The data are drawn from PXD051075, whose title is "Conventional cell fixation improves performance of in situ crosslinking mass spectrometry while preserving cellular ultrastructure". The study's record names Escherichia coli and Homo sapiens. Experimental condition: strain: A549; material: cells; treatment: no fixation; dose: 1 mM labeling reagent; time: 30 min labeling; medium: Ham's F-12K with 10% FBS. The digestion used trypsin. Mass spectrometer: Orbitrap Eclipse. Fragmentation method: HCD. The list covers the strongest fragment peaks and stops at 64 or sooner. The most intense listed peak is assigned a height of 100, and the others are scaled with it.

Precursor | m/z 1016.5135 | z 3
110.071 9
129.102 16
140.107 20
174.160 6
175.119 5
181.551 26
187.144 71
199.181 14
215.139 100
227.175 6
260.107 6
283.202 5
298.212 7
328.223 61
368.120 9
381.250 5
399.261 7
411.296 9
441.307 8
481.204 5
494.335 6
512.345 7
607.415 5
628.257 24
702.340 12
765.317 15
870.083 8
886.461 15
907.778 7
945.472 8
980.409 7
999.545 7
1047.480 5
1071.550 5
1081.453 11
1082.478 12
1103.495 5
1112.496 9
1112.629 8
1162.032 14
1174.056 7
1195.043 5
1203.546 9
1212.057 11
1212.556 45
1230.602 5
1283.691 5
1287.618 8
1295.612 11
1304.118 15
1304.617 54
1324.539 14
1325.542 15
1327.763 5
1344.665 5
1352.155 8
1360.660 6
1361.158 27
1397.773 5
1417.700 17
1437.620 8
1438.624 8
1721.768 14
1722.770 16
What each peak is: 628.26 = y5 | 765.32 = y6 | 980.41 = y8 | 1081.45 = y9 | 1324.54 = y11 | 1437.62 = y12 | 1721.77 = y15 | 1047.48 = y18++ | 1212.06 = y21++ | 1304.12 = y22++ | 1360.66 = y23++ | 215.14 = b2 | 328.22 = b3 | 441.31 = b4 | 1103.50 = y19-NH3++ | 1203.55 = y21-NH3++ | 1295.61 = y22-NH3++ | 1352.16 = y23-NH3++ | 607.42 = b5-H2O | 187.14 = a2 | 199.18 = internal LL-CO | 227.18 = internal LL | 298.21 = internal IK[Propionyl] | 368.12 = internal HDD | 381.25 = internal IK[Propionyl]T-H2O | 399.26 = internal IK[Propionyl]T | 411.30 = internal LIK[Propionyl] | 481.20 = internal HDDL | 512.35 = internal LIK[Propionyl]T | 110.07 = immonium H | 1325.54 = y11 M+1 | 1438.62 = y12 M+1 | 1722.77 = y15 M+1
Candidate: TLLIK[Propionyl]TVETRDGQVINETSQHHDDLE
Confidence in the match: 40%